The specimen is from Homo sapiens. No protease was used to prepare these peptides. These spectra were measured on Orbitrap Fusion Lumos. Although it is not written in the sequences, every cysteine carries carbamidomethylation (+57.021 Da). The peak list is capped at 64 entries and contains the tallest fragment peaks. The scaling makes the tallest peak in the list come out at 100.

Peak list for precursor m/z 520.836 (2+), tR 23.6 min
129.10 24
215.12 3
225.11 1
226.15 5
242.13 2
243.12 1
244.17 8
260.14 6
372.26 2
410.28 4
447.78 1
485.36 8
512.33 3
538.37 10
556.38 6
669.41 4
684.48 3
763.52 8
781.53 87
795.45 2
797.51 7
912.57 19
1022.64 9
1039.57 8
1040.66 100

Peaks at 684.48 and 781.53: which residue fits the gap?
Taking the difference yields 97.05, in agreement with proline (P), residue mass 97.05.

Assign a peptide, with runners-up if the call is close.
KMPKALKPK
Match probability: 99%
Not ruled out: none

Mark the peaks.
{"244.17": "y2 +PK", "372.26": "y3 +K", "556.38": "y5 +AL", "684.48": "y6 +K", "781.53": "y7 +P", "912.57": "y8 +M", "260.14": "b2 +KM", "669.41": "b6", "797.51": "b7 +K", "447.78": "b8++ +P", "129.10": "y1-H2O", "226.15": "y2-H2O", "242.13": "b2-H2O", "243.12": "b2-NH3", "512.33": "p-NH3++", "1040.66": "p", "410.28": "int. PKAL", "538.37": "int. PKALK"}

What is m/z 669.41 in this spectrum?
What appears at m/z 669.41 is b6, namely the first 6 residues (KMPKAL), charge 1+.